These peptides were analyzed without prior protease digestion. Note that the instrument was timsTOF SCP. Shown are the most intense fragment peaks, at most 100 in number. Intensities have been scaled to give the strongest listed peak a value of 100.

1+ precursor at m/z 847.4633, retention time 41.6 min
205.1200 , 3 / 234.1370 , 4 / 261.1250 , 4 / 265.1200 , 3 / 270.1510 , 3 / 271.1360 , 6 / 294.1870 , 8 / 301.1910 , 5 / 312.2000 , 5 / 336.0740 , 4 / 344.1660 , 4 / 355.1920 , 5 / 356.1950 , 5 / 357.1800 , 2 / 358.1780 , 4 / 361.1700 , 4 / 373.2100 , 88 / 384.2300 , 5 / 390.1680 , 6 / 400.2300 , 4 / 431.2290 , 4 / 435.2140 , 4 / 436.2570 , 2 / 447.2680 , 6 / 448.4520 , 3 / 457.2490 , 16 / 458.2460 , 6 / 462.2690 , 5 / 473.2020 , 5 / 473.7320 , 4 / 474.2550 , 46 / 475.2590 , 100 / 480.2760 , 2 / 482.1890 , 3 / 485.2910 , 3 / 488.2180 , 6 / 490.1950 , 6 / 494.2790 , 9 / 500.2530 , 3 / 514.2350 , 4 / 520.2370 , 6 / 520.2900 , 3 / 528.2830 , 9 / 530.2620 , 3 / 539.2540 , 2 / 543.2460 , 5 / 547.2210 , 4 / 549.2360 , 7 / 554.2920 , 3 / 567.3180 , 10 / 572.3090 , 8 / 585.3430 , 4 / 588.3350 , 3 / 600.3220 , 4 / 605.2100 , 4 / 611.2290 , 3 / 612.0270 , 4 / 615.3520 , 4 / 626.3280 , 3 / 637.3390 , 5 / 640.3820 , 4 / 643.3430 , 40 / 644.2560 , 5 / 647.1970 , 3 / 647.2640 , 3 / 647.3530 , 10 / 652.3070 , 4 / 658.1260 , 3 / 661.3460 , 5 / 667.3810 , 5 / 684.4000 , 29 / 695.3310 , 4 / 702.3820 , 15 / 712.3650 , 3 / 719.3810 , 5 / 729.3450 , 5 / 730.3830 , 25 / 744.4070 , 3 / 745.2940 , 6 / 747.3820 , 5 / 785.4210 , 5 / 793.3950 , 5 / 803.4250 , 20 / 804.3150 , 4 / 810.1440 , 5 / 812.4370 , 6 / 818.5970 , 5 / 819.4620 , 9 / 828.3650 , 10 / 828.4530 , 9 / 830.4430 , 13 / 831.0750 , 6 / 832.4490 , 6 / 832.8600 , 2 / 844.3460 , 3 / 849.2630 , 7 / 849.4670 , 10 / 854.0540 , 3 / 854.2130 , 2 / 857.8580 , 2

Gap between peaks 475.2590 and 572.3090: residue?
The distance between the peaks is 97.0500, which fits the residue mass of proline (P), 97.0528.

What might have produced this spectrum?
YPITPASV
Chance of being right: 98%

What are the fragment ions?
b4 = 475.2590 | y4 = 373.2100 | y5 = 474.2550 | b6 = 643.3430 | y7 = 684.4000 | b7 = 730.3830 | b4-H2O = 457.2490 | a7 = 702.3820 | prec-NH3 = 830.4430 | int(PITPAS) = 567.3180 | b5 = 572.3090 | b4-H2O 13C = 458.2460 | a4 = 447.2680 | a6 = 615.3520 | b2 = 261.1250 | y2 = 205.1200 | b7-H2O = 712.3650 | int(TPA) = 270.1510 | int(TPAS) = 357.1800

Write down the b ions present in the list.
b2, b4, b5, b6 and b7.

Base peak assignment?
m/z 475.2590 is assigned as b4, that is, the first 4 residues (YPIT), charge 1+.